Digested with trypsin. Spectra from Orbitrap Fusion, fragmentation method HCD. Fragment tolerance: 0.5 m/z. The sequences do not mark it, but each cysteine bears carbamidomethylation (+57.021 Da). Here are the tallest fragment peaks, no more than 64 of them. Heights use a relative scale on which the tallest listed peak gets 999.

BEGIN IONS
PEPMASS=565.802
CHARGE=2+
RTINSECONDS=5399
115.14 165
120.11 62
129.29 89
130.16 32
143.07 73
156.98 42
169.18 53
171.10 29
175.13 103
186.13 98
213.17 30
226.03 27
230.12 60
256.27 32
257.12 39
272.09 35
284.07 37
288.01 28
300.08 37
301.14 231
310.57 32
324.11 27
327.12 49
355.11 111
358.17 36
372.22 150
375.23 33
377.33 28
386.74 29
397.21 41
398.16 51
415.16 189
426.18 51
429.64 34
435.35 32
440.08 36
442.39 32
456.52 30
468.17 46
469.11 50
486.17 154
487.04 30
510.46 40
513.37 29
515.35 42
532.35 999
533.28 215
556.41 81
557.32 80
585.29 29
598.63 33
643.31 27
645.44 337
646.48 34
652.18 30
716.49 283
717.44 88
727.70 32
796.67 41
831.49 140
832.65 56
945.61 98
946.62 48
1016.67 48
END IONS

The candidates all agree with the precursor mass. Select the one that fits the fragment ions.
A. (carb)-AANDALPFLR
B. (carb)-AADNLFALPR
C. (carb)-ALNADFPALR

Pick A, (carb)-AANDALPFLR. Per candidate, the matched b and y ions number 14 for A, 10 for B and 5 for C.

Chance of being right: 85%
Peak annotations: y4 (532.35), y5 (645.44), y6 (716.49), y4 isotope (533.28), b4 (415.16), b1 (115.14), b5 (486.17), y7 (831.49), y1 (175.13), b2 (186.13), y8 (945.61), y6 isotope (717.44), F immonium (120.11), y7 isotope (832.65), b4-NH3 (398.16), b5-NH3 (469.11), y8 isotope (946.62), y9 (1016.67), b5-H2O (468.17), y4-NH3 (515.35), b4-H2O (397.21), b3 (300.08), a3 (272.09), y5 isotope (646.48), y3 (435.35), b5 isotope (487.04)